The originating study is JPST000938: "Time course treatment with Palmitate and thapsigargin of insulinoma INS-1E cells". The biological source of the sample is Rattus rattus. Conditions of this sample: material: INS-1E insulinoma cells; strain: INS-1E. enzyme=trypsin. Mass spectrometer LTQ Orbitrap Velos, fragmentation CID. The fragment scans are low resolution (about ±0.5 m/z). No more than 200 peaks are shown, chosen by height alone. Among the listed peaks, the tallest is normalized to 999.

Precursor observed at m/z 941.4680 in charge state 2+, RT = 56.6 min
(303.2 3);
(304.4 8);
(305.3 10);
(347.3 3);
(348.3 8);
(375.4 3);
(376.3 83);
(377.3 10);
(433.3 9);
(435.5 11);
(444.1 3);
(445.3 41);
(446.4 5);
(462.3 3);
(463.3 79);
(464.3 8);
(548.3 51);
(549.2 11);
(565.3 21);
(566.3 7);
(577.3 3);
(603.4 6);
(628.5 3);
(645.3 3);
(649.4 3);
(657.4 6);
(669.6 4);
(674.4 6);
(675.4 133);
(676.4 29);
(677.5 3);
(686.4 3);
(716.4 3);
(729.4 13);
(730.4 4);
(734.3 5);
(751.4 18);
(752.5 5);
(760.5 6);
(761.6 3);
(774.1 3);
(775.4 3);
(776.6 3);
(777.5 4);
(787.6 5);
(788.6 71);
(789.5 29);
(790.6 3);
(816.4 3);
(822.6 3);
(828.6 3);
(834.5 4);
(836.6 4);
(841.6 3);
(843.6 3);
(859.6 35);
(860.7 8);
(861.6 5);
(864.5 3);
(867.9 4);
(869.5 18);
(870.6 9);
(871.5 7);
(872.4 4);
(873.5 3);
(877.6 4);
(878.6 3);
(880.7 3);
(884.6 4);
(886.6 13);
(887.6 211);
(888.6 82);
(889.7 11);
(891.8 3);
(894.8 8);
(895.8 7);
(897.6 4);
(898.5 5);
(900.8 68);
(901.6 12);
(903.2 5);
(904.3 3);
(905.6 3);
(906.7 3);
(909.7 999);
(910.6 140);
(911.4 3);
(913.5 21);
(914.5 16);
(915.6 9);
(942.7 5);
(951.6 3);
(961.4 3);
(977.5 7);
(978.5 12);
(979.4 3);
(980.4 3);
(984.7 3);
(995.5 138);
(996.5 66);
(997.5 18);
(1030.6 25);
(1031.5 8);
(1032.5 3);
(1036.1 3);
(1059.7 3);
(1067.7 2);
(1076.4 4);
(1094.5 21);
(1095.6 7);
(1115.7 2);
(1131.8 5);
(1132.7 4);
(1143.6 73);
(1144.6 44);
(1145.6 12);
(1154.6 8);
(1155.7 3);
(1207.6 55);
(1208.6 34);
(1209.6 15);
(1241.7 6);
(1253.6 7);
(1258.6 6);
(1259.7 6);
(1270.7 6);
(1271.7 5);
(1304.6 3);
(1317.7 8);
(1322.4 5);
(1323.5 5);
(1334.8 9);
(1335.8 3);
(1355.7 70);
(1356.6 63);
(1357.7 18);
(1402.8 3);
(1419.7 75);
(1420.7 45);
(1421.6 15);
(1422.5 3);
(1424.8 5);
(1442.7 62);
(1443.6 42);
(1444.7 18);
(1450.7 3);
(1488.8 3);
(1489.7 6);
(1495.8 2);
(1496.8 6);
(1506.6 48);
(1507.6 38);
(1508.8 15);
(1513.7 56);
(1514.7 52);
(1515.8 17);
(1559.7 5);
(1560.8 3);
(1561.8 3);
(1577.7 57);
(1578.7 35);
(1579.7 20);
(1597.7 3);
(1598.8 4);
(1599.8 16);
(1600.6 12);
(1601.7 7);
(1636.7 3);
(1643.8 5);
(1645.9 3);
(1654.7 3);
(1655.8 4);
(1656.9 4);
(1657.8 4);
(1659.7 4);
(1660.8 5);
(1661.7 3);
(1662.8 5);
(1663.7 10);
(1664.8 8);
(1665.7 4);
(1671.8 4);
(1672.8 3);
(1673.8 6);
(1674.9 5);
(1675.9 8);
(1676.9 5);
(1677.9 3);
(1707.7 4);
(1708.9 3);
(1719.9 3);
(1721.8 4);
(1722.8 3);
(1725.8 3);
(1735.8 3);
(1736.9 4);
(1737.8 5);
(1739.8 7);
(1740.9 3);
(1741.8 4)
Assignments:
* 376.3 = b1
* 377.3 = b1 M+1
* 445.3 = b2-H2O
* 446.4 = b2-H2O M+1
* 463.3 = b2
* 464.3 = b2 M+1
* 548.3 = y4-NH3
* 549.2 = y4-NH3 M+1
* 565.3 = y4
* 566.3 = y4 M+1
* 675.4 = b4
* 788.6 = b5
* 789.5 = b5 M+1
* 859.6 = a6
* 887.6 = b6
* 888.6 = b6 M+1
* 995.5 = y8
* 996.5 = y8 M+1
* 1094.5 = y9
* 1095.6 = y9 M+1
* 1207.6 = y10
* 1208.6 = y10 M+1
* 1419.7 = y12
* 1420.7 = y12 M+1
* 1506.6 = y13
* 1507.6 = y13 M+1
Plausible peptides: {"(+304.21)-ASPDLVPM(+15.99)GEW(+31.99)TAR": 0.75, "(+304.21)-ASPDLVP(+15.99)MGEW(+31.99)TAR": 0.10, "something else": 0.15}
Same sequence; the site is what is uncertain.